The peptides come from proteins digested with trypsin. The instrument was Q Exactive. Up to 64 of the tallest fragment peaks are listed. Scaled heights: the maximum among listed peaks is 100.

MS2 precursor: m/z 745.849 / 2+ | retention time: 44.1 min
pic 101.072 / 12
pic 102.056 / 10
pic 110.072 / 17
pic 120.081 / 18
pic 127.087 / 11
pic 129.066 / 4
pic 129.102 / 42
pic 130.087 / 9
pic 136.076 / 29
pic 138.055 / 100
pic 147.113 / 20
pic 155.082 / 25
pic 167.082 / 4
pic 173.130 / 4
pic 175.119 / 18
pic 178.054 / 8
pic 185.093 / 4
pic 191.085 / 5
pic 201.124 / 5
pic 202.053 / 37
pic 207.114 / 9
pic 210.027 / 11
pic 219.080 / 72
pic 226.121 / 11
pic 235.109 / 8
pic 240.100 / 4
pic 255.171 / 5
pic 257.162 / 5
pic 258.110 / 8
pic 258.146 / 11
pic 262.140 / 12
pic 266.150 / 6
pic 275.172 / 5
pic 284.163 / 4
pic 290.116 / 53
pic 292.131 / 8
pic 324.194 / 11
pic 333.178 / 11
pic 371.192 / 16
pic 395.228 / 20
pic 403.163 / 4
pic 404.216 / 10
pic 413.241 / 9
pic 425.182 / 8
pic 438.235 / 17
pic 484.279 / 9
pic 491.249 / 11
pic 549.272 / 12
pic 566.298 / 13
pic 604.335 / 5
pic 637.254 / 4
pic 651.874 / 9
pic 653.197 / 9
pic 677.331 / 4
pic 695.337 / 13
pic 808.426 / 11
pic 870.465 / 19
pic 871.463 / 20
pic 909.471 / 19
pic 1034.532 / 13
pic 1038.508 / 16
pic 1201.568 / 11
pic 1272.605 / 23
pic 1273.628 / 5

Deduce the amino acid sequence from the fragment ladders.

Precursor record: m/z 745.849 | charge 2+ | neutral mass 1489.683 Da.

From the C-terminus, the y series, with water plus one proton (19.018) as its origin:
y1 147.113: +128.095 = K
y2 275.172: +128.059 = Q
y3 438.235: +163.063 = Y
y4 566.298: +128.063 = Q
y5 695.337: +129.039 = E
y6 808.426: +113.089 = L/I
y7 909.471: +101.045 = T
y8 1038.508: +129.037 = E
y9 1201.568: +163.060 = Y
y10 1272.605: +71.037 = A
Difference between MH+ and the last y ion: 218.09 = possibly A + F, or A + M(+15.99), or M + S

b ladder as read from the N-terminus, with a proton (1.007) as the base:
b2 219.080: +218.073 = possibly A + M(+15.99), or M + S
b3 290.116: +71.036 = A

Combined: (218.073 Da)AYETLEQYQK. These steps give only the mass of each gap. I and L are not distinguished.

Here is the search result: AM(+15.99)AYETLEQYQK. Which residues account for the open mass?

218.073: AM(+15.99), 218.073 by calculation
The peptide's calculated mass is 1489.676 Da.

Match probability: 0.99
Matched peaks:
101.072 Q immonium
102.056 E immonium
129.102 y1-18
130.087 y1-17
136.076 Y immonium
147.113 y1
155.082 b2-64
191.085 a2
219.080 b2
226.121 b3-64
257.162 y2-18
258.146 y2-17
275.172 y2
290.116 b3
371.192 internal LEQ
438.235 y3
549.272 y4-17
566.298 y4
677.331 y5-18
695.337 y5
808.426 y6
909.471 y7
1038.508 y8
1201.568 y9
1272.605 y10